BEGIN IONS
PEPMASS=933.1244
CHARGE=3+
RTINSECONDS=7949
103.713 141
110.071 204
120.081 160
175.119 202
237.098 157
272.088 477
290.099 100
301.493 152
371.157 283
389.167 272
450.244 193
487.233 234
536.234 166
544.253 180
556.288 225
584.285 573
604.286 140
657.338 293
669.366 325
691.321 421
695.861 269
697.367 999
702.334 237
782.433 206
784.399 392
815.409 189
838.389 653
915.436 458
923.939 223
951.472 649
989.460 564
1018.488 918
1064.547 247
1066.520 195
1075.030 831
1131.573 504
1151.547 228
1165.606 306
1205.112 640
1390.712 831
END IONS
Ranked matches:
* DSSVFILGNTDRPDASAVHLHDFQR	0.85
Modified residues: none; Formula: C121H185N37O40; Error: -2.4 ppm; Cleavages seen: 9 of 24; Observed mass: 2796.351 Da; Residues the ladder does not order: D1-S3, G8-H19, H21-D22, F23-Q24
Labelled peaks: 1018.488 = y18²⁺ | 1075.030 = y19²⁺ | 1205.112 = y21²⁺ | 1131.573 = y20²⁺ | 272.088 = b3-H2O | 371.157 = b4-H2O | 389.167 = b4 | 702.334 = y5 | 110.071 = imm. H | 175.119 = y1 | 1066.520 = y19-NH3²⁺ | 450.244 = y3 | 815.409 = y6 | 536.234 = b5 | 120.081 = imm. F | 290.099 = b3
Probable second peptide in the scan: GSENSPQTLLFSATC[Carbamidomethyl]PR [z=2] - 604.286 = y5 | 691.321 = y6 | 838.389 = y7 | 951.472 = y8 | 1165.606 = y10 | 1390.712 = y12

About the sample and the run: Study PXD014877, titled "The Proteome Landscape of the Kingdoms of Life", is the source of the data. Cleaved with trypsin. The spectra come from Q Exactive, and fragmentation was by HCD.